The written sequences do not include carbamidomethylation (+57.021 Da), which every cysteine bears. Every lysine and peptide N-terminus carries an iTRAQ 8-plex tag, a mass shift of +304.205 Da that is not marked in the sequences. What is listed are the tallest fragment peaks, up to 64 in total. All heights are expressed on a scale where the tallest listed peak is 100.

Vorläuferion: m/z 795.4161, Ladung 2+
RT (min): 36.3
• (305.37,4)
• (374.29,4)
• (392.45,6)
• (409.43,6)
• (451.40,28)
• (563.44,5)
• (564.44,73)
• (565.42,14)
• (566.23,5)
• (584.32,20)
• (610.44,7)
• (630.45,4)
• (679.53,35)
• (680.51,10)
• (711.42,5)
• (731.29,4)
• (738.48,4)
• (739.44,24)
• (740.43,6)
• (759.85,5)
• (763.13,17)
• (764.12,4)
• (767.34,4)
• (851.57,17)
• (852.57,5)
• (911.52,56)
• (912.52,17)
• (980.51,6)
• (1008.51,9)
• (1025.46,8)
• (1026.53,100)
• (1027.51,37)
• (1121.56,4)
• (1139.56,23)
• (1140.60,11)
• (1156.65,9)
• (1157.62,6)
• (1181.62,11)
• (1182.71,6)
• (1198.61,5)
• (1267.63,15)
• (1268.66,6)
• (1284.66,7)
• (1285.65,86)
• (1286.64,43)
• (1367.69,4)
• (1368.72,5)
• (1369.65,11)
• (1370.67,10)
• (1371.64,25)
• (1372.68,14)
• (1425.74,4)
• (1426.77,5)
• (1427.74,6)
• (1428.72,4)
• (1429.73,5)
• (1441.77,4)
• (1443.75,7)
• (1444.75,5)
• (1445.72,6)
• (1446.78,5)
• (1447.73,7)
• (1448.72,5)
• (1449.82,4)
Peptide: SW[Dioxidation]EGDDIK (prob. 90%)
Modifications: dioxidation on W2
Intensity explained: 56%
Backbone bonds with an ion: 6 of 7
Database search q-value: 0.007
Measured neutral mass: 1588.818 Da
Residues the ladder does not order: G4-D5
Ions assigned:
y1: 451.40
y2: 564.44
y3: 679.53
y5: 851.57
y6: 980.51
y7: 1198.61
b1: 392.45
b2: 610.44
b3: 739.44
b5: 911.52
b6: 1026.53
b7: 1139.56
y7-NH3: 1181.62
b6-H2O: 1008.51
b7-H2O: 1121.56
a3: 711.42
y2 M+1: 565.42
y3 M+1: 680.51
b3 M+1: 740.43
y5 M+1: 852.57
b5 M+1: 912.52
b6 M+1: 1027.51
b7 M+1: 1140.60
y7-NH3 M+1: 1182.71

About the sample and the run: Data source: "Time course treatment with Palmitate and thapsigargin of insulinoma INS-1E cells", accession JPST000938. Taxon: Rattus rattus. Sample conditions: material: INS-1E insulinoma cells; strain: INS-1E. The proteins were cleaved with trypsin. Run on LTQ Orbitrap Velos, fragmented with CID. Fragment masses are of low resolution, good to about 0.5 m/z.